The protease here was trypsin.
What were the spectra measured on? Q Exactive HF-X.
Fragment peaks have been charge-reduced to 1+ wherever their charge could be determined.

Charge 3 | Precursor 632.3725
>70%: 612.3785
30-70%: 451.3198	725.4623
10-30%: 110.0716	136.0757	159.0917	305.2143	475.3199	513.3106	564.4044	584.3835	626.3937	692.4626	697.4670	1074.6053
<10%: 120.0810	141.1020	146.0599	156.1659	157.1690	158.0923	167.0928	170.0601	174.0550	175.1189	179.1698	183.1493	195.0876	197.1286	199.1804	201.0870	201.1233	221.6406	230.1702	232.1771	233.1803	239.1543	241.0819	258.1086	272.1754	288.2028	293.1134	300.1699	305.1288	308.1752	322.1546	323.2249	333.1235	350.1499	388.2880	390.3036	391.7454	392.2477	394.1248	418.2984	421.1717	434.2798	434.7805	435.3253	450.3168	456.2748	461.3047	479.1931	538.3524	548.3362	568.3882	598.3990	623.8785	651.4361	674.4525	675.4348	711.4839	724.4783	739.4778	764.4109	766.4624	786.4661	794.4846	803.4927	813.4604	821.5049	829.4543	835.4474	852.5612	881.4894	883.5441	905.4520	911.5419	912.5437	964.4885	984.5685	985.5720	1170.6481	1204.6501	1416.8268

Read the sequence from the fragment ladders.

The precursor at m/z 632.3725, charge 3+, has a neutral mass of 1894.096 Da.

y ions in order from the C-terminus, measured from water plus a proton (19.018):
y1 451.3198: +432.3020 = K(+304.21)
y2 564.4044: +113.0846 = L/I
y3 692.4626: +128.0582 = Q
y4 821.5049: +129.0423 = E
y5 984.5685: +163.0636 = Y
y6 1170.6481: +186.0796 = W
Mass difference, last y ion to MH+: 724.45 = residues left unassigned

b-ion ladder, read starting at the N-terminus, from a single proton (1.007):
b1 418.2984: +417.2911 = L/I with the terminal +304.21
b2 475.3199: +57.0215 = G
b3 612.3785: +137.0586 = H
b4 725.4623: +113.0838 = L/I
b5 911.5419: +186.0796 = W
b6 1074.6053: +163.0634 = Y

Spectrum assigned to [TMTpro]-LGHIWYEQLK[TMTpro] (calc. 1894.096 Da). The ladders do not distinguish L from I.

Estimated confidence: 99%
Ions assigned:
110.0716 → imm H
136.0757 → imm Y
159.0917 → imm W
167.0928 → internal GH-28
195.0876 → internal GH
258.1086 → internal EQ
272.1754 → internal IW-28
293.1134 → internal YE
300.1699 → internal IW
305.2143 → cleaved tag
322.1546 → internal WY-28
350.1499 → internal WY
390.3036 → a1
418.2984 → b1
421.1717 → internal YEQ
451.3198 → y1
456.2748 → b5^2+
475.3199 → b2
479.1931 → internal WYE
564.4044 → y2
584.3835 → a3
612.3785 → b3
674.4525 → y3-18
675.4348 → y3-17
692.4626 → y3
697.4670 → a4
725.4623 → b4
803.4927 → y4-18
821.5049 → y4
883.5441 → a5
911.5419 → b5
984.5685 → y5
1074.6053 → b6
1170.6481 → y6